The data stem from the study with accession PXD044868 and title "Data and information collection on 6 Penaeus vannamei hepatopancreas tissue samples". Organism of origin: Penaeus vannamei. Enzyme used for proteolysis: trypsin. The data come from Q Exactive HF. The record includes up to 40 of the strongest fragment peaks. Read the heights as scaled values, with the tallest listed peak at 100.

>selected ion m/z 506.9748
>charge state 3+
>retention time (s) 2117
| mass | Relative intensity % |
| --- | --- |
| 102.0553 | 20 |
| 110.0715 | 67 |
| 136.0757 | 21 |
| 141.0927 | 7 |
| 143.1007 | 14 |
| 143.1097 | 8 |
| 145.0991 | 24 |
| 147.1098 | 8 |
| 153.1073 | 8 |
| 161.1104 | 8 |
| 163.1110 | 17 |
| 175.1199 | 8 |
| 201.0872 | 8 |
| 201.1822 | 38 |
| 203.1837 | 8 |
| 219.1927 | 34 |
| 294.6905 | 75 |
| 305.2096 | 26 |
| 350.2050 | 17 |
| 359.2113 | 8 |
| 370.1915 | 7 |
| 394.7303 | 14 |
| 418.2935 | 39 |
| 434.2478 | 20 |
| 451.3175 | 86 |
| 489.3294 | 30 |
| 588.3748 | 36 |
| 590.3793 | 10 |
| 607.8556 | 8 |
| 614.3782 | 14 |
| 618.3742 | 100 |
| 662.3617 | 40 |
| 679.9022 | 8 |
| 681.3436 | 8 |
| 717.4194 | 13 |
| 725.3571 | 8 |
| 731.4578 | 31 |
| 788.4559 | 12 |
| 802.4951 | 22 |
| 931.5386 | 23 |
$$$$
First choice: [iTRAQ8plex]-ALEIAEHK[iTRAQ8plex] (confidence 0.95)
Elemental formula: C54[13C]14H115N17[15N]2O19 | Matched intensity: 63% | Cleavages seen: 6 of 7 | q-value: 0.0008 | Species: Penaeus vannamei | Specificity: one end was not made by the enzyme | Order not shown by the fragments: A1-L2
Annotated peaks: 102.0553 (immonium E), 110.0715 (immonium H), 201.0872 (int AE), 294.6905 (y2^2), 305.2096 (cleaved tag), 350.2050 (y3-H2O^2), 359.2113 (y3^2), 394.7303 (y4^2), 451.3175 (y1), 489.3294 (b2), 588.3748 (y2), 590.3793 (a3), 618.3742 (b3), 717.4194 (y3), 731.4578 (b4), 788.4559 (y4), 802.4951 (b5), 931.5386 (b6)